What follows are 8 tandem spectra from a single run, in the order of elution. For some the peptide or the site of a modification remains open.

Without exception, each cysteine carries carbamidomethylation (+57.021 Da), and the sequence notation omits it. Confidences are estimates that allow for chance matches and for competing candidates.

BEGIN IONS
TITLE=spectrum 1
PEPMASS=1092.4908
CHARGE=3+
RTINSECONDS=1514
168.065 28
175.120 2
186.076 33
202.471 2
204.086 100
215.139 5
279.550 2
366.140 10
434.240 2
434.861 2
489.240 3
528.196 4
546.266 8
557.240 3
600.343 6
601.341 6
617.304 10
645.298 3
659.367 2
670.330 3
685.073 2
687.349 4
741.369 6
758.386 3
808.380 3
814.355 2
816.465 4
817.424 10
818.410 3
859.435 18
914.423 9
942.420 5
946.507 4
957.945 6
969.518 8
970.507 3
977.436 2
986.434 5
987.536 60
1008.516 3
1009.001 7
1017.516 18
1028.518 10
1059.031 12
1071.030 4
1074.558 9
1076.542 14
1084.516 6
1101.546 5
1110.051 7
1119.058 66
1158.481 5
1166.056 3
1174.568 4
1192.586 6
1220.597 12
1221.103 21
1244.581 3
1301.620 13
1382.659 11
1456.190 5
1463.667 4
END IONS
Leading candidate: ISSLQTTEKNDTVAGQGER, glycosylated (about 1241 Da of glycan, composition uncertain) - 90%
Fragment annotation: {"y1": 175.120, "y4": 489.240, "y5": 546.266, "y6": 617.304, "y8": 817.424, "y11": 1174.568, "y9-H2O": 914.423, "y15-H2O^2": 808.380, "b9-H2O": 970.507, "b12-NH3": 1301.620, "oxonium HexNAc-2H2O": 168.065, "oxonium HexNAc-H2O": 186.076, "oxonium HexNAc": 204.086, "oxonium HexHexNAc": 366.140, "oxonium Hex2HexNAc": 528.196, "Y0^2": 1017.516, "Y1^2": 1119.058, "Y2^2": 1220.597, "Y4^2": 1382.659, "Y5^2": 1463.667, "Y2^2 M+1": 1221.103}

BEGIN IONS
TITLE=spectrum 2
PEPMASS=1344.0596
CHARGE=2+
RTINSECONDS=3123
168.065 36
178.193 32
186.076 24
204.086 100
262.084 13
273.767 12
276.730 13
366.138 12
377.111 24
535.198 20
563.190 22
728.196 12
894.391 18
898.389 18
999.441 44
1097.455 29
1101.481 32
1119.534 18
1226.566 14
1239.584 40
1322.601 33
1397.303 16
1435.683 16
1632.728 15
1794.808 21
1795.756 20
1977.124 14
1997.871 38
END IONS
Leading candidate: TCDWLPKPN(HexNAc2Hex3)MSASCK - 90%
Protein match: Prosaposin (PSAP, P07602)
Taxon: Homo sapiens
Order taken from the database: T1-C2, P6-K7, P8-K15
Fragment annotation: {"y8": 894.391, "y10": 1119.534, "b2": 262.084, "b3": 377.111, "b4": 563.190, "a4": 535.198, "oxonium HexNAc-2H2O": 168.065, "oxonium HexNAc-H2O": 186.076, "oxonium HexNAc": 204.086, "oxonium HexHexNAc": 366.138, "Y1^2": 999.441, "Y0": 1794.808, "Y1": 1997.871}

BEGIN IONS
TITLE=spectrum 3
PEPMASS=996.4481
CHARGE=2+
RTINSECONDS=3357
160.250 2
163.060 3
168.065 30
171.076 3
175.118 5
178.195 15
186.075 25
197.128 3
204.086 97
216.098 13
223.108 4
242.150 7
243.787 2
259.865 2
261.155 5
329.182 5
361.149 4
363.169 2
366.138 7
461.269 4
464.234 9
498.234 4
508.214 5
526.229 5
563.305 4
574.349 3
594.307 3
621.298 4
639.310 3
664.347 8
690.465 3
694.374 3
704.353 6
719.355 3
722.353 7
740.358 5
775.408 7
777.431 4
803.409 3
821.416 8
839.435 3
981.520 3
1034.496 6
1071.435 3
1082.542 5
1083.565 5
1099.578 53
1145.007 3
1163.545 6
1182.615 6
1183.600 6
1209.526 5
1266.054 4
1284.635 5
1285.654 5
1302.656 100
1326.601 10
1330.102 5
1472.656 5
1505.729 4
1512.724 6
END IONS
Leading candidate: SYAGFLTVN(HexNAc2Hex3)K - 90%
Protein match: Probable serine carboxypeptidase CPVL (CPVL, Q9H3G5)
Taxon: Homo sapiens
Order taken from the database: S1-F5, N9-K10
Fragment annotation: {"y2": 261.155, "y4": 461.269, "y5": 574.349, "b5": 526.229, "b6": 639.310, "b7": 740.358, "b8": 839.435, "b4-H2O": 361.149, "b5-H2O": 508.214, "b6-H2O": 621.298, "b7-H2O": 722.353, "b8-H2O": 821.416, "a2": 223.108, "a5": 498.234, "oxonium HexNAc-2H2O": 168.065, "oxonium HexNAc-H2O": 186.075, "oxonium HexNAc": 204.086, "oxonium HexHexNAc": 366.138, "Y0": 1099.578, "Y1": 1302.656, "Y2": 1505.729}

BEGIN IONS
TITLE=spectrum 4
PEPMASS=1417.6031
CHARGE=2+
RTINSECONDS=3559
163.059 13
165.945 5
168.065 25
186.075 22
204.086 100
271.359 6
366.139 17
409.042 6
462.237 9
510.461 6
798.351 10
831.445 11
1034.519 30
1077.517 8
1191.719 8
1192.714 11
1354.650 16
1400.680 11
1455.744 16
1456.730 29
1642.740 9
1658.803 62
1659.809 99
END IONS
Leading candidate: ALNYYPQN(HexNAc2Hex6)ITMK - 90%
Protein match: Hereditary hemochromatosis protein (HFE, Q30201)
Taxon: Homo sapiens
Order taken from the database: A1-Y4, P6-I9, T10-K12
Fragment annotation: {"y7": 831.445, "b4": 462.237, "b9": 1077.517, "oxonium HexNAc-2H2O": 168.065, "oxonium HexNAc-H2O": 186.075, "oxonium HexNAc": 204.086, "oxonium HexHexNAc": 366.139, "Y0": 1455.744, "Y1": 1658.803, "Y1 M+1": 1659.809}

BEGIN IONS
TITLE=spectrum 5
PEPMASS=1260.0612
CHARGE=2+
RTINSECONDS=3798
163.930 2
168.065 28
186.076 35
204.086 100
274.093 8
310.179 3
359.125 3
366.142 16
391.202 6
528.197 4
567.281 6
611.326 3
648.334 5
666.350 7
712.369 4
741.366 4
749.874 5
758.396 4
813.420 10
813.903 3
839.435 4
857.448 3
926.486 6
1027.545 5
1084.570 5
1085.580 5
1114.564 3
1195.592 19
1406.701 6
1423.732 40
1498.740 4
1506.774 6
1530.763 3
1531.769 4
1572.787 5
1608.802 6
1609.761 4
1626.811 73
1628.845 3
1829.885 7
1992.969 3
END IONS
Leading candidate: AGPN(HexNAc3Hex3)GTLFVADAYK - 90%
Protein match: Adipocyte plasma membrane-associated protein (APMAP, Q9HDC9)
Taxon: Homo sapiens
Order taken from the database: A1-G2, P3-N4, A10-A12, Y13-K14
Fragment annotation: {"y2": 310.179, "y5": 567.281, "y6": 666.350, "y7": 813.420, "y8": 926.486, "y9": 1027.545, "y10": 1084.570, "y12^2": 648.334, "b7": 611.326, "b8": 758.396, "b9": 857.448, "b12": 1114.564, "b8-NH3": 741.366, "b9-H2O": 839.435, "oxonium HexNAc-2H2O": 168.065, "oxonium HexNAc-H2O": 186.076, "oxonium HexNAc": 204.086, "oxonium HexHexNAc": 366.142, "oxonium Hex2HexNAc": 528.197, "Y0^2": 712.369, "Y1^2": 813.903, "Y0": 1423.732, "Y1": 1626.811, "Y2": 1829.885, "y10 M+1": 1085.580}

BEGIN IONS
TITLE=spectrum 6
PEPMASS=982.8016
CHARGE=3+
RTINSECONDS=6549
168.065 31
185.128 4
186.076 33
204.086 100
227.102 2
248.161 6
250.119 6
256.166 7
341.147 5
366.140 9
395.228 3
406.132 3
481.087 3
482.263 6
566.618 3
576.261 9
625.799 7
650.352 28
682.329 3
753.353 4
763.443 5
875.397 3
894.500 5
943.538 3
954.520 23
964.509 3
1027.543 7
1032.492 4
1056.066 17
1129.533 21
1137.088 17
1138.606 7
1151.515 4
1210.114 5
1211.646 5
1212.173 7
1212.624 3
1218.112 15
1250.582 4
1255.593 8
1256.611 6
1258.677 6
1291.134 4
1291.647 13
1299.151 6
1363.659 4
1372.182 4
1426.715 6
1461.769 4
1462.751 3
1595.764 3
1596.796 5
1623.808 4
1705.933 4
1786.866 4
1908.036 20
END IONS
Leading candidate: ARLN(HexNAc3Hex3Fuc1)WTSLLPASFTK - 90%
Protein match: Neutral cholesterol ester hydrolase 1 (NCEH1, Q6PIU2)
Taxon: Homo sapiens
Order taken from the database: A1-L8, P10-A11, T14-K15
Fragment annotation: {"y2": 248.161, "y3": 395.228, "y4": 482.263, "y6": 650.352, "y7": 763.443, "oxonium HexNAc-2H2O": 168.065, "oxonium HexNAc-H2O": 186.076, "oxonium HexNAc": 204.086, "oxonium HexHexNAc": 366.140, "Y1^2": 954.520, "Y1+Fuc^2": 1027.543, "Y2^2": 1056.066, "Y3^2": 1137.088, "Y4^2": 1218.112, "Y5^2": 1299.151, "Y1": 1908.036}

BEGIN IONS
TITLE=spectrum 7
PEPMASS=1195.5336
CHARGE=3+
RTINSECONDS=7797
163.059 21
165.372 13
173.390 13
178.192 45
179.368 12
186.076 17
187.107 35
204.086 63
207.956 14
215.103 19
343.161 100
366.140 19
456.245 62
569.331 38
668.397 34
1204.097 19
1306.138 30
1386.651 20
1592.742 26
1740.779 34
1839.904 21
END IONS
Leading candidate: no reliable match

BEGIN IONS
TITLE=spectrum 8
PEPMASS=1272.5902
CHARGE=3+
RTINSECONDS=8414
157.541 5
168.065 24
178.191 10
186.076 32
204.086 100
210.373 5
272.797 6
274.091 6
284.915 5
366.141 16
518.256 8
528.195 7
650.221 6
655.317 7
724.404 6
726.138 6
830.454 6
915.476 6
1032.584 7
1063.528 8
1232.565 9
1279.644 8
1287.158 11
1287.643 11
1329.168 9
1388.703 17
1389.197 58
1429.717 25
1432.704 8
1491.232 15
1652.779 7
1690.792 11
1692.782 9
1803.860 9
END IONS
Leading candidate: VTQNLTLIEESLTSEFIHDIDR carrying about 1241 Da of N-glycan of unsettled composition, taking the precursor as the M+1 isotope peak - 90%
Fragment annotation: {"y4": 518.256, "y5": 655.317, "y7": 915.476, "y12": 1432.704, "y14": 1690.792, "y15": 1803.860, "oxonium HexNAc-2H2O": 168.065, "oxonium HexNAc-H2O": 186.076, "oxonium HexNAc": 204.086, "oxonium HexHexNAc": 366.141, "oxonium Hex2HexNAc": 528.195, "Y0^2": 1287.158, "Y1^2": 1388.703}

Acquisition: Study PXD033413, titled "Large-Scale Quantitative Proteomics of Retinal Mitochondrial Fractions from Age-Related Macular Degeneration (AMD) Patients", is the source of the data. The sample analysed here came from Homo sapiens. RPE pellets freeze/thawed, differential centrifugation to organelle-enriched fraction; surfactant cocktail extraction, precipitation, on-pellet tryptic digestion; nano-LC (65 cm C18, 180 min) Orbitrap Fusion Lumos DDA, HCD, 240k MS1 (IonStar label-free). The sample: material: retinal pigment epithelium, organelle-enriched fraction; clinical group: no AMD (Minnesota Grading System stage 1). The protease used was trypsin. Source instrument: Orbitrap Fusion Lumos.